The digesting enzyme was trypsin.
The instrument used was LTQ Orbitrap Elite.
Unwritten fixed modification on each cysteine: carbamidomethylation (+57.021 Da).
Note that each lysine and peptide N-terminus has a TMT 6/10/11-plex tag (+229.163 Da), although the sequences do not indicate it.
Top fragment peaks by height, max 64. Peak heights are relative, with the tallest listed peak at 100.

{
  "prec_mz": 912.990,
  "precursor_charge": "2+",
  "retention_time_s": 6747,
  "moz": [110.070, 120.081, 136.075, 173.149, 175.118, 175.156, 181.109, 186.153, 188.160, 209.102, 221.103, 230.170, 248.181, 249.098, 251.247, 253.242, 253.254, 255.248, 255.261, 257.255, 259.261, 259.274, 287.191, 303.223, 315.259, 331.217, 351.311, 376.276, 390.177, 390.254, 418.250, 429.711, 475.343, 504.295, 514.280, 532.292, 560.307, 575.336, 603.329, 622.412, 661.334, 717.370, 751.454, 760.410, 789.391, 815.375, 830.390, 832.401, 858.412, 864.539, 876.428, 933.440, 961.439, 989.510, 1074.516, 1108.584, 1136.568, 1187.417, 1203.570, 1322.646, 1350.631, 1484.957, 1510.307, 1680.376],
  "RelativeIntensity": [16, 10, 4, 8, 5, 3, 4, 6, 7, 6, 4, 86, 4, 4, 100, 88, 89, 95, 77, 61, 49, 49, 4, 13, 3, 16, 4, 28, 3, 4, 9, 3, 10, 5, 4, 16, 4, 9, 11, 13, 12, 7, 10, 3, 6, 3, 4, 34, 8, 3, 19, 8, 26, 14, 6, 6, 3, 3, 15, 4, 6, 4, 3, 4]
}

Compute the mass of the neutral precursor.
Evaluating 2 × (m/z − 1.00728) gives 1823.965 Da.

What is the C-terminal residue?
Lysine (K)

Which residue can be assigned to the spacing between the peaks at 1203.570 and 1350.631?
Gap: 147.061 | Match: phenylalanine (F) | Residue mass: 147.068

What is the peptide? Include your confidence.
TSNANDELEFVK
Probability: 0.99

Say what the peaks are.
376.276 [y(1) +K], 475.343 [y(2) +V], 622.412 [y(3) +F], 751.454 [y(4) +E], 864.539 [y(5) +L], 331.217 [b(1) +T], 418.250 [b(2) +S], 532.292 [b(3) +N], 603.329 [b(4) +A], 717.370 [b(5) +N], 832.401 [b(6) +D], 961.439 [b(7) +E], 1074.516 [b(8) +L], 1203.570 [b(9) +E], 1350.631 [b(10) +F], 514.280 [b(3)-H2O], 815.375 [b(6)-NH3], 303.223 [a(1)], 390.254 [a(2)], 504.295 [a(3)], 575.336 [a(4)], 933.440 [a(7)], 1322.646 [a(10)], 120.081 [imm(F)], 230.170 [whole tag]

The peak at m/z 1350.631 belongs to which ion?
That's b(10) at m/z 1350.631, in other words the first 10 residues (TSNANDELEF), charge 1+.

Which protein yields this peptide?
Sodium/potassium-transporting ATPase subunit beta-1-interacting protein (MGAL_10B084915, A0A8B6BDA0), residues 212 to 223.